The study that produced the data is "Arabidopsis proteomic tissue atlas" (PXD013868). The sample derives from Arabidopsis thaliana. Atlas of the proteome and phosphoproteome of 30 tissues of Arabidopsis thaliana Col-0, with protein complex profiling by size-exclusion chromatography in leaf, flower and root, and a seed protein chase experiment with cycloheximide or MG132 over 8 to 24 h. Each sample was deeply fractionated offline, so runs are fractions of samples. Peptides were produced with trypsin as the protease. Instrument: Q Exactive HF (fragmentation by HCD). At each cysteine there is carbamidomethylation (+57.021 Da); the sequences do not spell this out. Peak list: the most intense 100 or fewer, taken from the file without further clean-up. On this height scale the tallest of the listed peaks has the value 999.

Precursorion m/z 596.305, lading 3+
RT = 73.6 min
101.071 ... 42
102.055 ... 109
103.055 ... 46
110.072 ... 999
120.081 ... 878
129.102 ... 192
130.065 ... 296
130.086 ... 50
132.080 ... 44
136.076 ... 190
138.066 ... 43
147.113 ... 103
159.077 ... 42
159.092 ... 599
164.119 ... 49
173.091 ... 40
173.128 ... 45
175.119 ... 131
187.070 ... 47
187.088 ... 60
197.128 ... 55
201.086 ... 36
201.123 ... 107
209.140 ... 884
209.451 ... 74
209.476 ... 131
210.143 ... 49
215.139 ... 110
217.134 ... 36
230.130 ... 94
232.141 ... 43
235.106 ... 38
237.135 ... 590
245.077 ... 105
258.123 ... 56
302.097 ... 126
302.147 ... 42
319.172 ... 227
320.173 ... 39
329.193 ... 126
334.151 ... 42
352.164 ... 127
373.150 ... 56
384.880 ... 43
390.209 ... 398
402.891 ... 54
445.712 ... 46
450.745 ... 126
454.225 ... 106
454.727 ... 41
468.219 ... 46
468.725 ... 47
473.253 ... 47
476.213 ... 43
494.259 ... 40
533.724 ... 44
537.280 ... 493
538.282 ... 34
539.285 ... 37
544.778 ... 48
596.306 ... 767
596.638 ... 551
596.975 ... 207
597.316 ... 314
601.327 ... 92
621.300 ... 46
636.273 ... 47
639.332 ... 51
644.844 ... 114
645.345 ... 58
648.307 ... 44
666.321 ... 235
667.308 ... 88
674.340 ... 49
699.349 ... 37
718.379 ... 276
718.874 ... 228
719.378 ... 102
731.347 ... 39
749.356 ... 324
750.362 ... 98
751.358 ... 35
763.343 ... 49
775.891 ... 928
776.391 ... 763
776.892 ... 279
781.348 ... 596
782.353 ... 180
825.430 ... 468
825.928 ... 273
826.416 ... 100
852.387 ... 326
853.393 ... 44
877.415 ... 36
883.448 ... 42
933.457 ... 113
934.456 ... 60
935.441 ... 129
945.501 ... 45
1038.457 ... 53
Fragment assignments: 175.12 y1, 232.14 y2, 329.19 y3, 450.75 y9^2, 494.26 y10^2, 544.78 y11^2, 601.33 y12^2, 644.84 y13^2, 718.38 y14^2, 775.89 y15^2, 825.43 y16^2, 237.14 b2, 352.16 b3, 699.35 b6, 639.33 y7-NH3, 883.45 y9-NH3, 334.15 b3-H2O, 209.14 a2, 596.31 precursor^3, 197.13 internal-LT-H2O, 215.14 internal-LT, 235.11 internal-FS, 110.07 Imm-H, 120.08 Imm-F, 210.14 a2 13C, 596.64 precursor^3 13C, 596.98 precursor^3 13C2, 645.35 y13^2 13C, 776.39 y15^2 13C, 776.89 y15^2 13C2, 825.93 y16^2 13C
Rank 1: HVDFSLTSPFGGGRPGR
Chance of being right: 0.99
Alternatives: -
Modified residues: none
Formula: C79H119N25O23
Calculated monoisotopic mass: 1785.8911 Da
Share of listed intensity explained: 54%
Backbone bonds with an ion: 11 of 16
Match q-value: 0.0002
Neutral mass: 1785.893 Da
Another precursor seems to contribute: LSHGPEQWADEFASGR, 3+, precursor 596.28. Ions: 201.12 b2, 319.17 y3, 390.21 y4, 537.28 y5, 621.30 b6, 666.32 y6, 749.36 b7, 781.35 y7, 852.39 y8, 935.44 b8